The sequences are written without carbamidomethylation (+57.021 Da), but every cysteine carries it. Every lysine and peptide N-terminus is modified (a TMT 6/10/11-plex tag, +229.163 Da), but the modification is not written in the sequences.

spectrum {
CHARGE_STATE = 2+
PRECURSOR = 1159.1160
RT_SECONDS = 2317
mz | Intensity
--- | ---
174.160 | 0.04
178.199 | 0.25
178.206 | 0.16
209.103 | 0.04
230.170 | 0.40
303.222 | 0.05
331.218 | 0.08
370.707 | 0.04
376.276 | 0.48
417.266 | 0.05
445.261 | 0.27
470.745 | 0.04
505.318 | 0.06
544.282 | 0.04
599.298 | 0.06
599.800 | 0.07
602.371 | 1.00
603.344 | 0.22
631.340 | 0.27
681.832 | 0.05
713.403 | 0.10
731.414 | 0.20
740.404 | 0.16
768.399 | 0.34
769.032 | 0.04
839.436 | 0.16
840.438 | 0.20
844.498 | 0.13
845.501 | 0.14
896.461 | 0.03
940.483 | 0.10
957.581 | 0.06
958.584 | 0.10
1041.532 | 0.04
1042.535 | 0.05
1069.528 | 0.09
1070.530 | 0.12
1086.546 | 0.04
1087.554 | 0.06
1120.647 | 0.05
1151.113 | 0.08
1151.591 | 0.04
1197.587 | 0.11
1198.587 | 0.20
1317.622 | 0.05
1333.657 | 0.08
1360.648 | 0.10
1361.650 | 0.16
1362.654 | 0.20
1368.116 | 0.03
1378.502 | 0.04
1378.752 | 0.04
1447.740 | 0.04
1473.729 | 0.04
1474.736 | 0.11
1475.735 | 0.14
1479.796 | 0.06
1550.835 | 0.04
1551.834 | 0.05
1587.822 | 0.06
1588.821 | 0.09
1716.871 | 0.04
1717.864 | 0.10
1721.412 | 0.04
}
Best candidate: TNWHATEQYIIEPEK - very high, 99%
Elemental formula: C100[13C]8H163N23[15N]2O31; Intensity explained: 63%; Bond coverage: 14 of 14; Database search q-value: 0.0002; Protein: Dimethylglycine dehydrogenase, mitochondrial (Dmgdh, Q9DBT9); Position in protein: 147-161; Protein's organism: Mus musculus; Residues whose order the peaks leave open: none
Peak labels:
- 209.103: internal HA
- 230.170: whole tag
- 303.222: a1
- 331.218: b1
- 376.276: y1
- 417.266: a2
- 445.261: b2
- 505.318: y2
- 599.298: b8^2+
- 599.800: b8^2+ iso1
- 602.371: y3
- 603.344: a3
- 631.340: b3
- 713.403: y4-18
- 731.414: y4
- 740.404: a4
- 768.399: b4
- 839.436: b5
- 844.498: y5
- 940.483: b6
- 957.581: y6
- 1041.532: a7
- 1042.535: a7 iso1
- 1069.528: b7
- 1070.530: b7 iso1
- 1120.647: y7
- 1197.587: b8
- 1360.648: b9
- 1473.729: b10

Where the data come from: In terms of species, the sample is from Mus musculus. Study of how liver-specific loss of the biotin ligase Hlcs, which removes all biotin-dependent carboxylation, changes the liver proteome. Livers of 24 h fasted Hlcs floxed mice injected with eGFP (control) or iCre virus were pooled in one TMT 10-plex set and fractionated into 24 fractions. Sample conditions: run type: fraction series; material: liver; genotype: Hlcs floxed; time: 24 h fasted; tmt mix: eGFP-injected control and iCre-injected Hlcs liver knockout; fraction: 1. The peptides result from digestion with trypsin. Measured on Orbitrap Fusion Lumos (HCD).